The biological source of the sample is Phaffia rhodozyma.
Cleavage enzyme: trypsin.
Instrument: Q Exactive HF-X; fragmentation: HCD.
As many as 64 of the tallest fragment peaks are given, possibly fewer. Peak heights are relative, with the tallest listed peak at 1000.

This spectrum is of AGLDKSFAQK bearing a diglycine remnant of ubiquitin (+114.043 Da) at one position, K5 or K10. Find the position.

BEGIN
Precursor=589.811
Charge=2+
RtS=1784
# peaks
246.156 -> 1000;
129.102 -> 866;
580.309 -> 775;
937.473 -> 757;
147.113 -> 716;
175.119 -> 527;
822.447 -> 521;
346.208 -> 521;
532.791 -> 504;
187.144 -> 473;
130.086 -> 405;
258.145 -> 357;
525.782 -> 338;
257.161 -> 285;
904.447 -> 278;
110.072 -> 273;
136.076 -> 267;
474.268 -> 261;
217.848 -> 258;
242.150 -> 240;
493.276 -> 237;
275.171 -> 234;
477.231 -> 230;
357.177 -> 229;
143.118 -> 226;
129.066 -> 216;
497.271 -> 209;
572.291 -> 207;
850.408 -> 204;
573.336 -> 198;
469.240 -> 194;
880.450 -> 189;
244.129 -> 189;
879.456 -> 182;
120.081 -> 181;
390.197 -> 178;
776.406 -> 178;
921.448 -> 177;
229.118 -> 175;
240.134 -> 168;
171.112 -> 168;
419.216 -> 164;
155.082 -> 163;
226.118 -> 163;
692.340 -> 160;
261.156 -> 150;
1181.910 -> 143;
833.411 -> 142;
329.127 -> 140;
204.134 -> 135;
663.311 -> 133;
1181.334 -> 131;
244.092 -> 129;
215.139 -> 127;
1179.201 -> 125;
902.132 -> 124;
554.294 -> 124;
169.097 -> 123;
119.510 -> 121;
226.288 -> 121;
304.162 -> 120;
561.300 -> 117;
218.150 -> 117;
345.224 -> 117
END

Modification site K5, peptide AGLDK[GG]SFAQK. Localization to K5 is in line with y1 at 147.113, y3 at 346.208 and y5 at 580.309; localization to K10 is not.

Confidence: almost certain
Interpreted peaks:
  120.081 immonium F
  129.066 b2
  129.102 y1-H2O
  130.086 y1-NH3
  147.113 y1
  242.150 b3
  257.161 y2-H2O
  258.145 y2-NH3
  275.171 y2
  346.208 y3
  357.177 b4
  469.240 y7 2+
  493.276 y4
  525.782 y8 2+
  554.294 y9 2+
  580.309 y5
  822.447 y6
  833.411 b7
  904.447 b8
  937.473 y7